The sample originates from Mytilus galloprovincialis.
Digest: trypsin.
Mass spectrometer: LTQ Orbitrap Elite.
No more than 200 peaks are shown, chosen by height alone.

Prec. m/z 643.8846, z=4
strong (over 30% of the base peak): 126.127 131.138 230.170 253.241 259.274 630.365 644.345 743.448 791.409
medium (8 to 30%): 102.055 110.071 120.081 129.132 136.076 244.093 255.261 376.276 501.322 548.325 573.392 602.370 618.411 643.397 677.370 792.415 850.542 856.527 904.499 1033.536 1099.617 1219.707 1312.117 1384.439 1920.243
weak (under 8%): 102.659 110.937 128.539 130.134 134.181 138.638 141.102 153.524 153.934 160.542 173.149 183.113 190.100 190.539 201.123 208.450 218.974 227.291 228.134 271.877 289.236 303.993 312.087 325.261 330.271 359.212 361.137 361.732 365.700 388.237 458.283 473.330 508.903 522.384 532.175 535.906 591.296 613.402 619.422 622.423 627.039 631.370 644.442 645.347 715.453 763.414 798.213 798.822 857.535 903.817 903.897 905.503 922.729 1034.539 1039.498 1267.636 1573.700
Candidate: (+229.16)-GTIEILNEVNLIK(+229.16)EGDK(+229.16)
Confidence: 99%
Molecular formula: C106[13C]12H201N24[15N]3O35
Calculated monoisotopic mass: 2571.5092 Da
Precursor mass error: +0.0 ppm
Share of listed intensity explained: 43%
Cleavages seen: 9 of 16
Order not shown by the fragments: G1-T2, N7-E8, V9-K13, G15-D16
Peak assignments: y1 (376.276), y3 (548.325), y4 (677.370), b2 (388.237), b3 (501.322), b4 (630.365), b5 (743.448), b6 (856.527), b8 (1099.617), a3 (473.330), a4 (602.370), a5 (715.453), Imm-E (102.055), cleaved tag (230.170), tag reporter (126.127), tag reporter (129.132), tag reporter (130.134), tag reporter (131.138), b4 13C (631.370), b6 13C (857.535)